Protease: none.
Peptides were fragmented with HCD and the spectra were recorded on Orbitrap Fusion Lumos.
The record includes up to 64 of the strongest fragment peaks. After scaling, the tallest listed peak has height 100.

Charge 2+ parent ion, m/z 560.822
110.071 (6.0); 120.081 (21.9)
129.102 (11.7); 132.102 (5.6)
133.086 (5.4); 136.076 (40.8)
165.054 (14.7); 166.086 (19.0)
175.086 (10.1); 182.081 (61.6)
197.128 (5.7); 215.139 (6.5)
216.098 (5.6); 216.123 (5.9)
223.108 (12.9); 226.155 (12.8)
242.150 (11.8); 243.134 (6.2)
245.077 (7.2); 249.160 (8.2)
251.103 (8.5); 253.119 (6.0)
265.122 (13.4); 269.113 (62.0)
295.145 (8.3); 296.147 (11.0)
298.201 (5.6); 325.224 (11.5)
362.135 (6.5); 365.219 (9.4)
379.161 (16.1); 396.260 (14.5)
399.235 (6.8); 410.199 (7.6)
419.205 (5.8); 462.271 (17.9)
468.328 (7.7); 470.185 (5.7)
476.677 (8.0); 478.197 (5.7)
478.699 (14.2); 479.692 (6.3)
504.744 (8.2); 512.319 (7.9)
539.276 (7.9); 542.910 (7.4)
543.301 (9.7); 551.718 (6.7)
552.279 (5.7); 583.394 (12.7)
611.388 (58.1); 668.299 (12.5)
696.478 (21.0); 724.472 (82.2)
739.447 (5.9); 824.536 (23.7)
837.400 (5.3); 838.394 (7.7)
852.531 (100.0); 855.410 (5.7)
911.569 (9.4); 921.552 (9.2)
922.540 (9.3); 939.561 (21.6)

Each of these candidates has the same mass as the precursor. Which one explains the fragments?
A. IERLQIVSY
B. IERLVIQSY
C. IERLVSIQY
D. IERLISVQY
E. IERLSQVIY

B = IERLVIQSY.

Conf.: very strong, 99%
Annotation: b7 (852.531), b6 (724.472), y2 (269.113), y1 (182.081), b5 (611.388), imm(Y) (136.076), a7 (824.536), b8 (939.561), a6 (696.478), y3-18 (379.161), a5 (583.394), int. IQ (242.150), a8 (911.569), b8-17 (922.540), b8-18 (921.552), y2-18 (251.103), b4 (512.319), b3 (399.235), a2 (215.139), b2 (243.134), int. QS (216.098)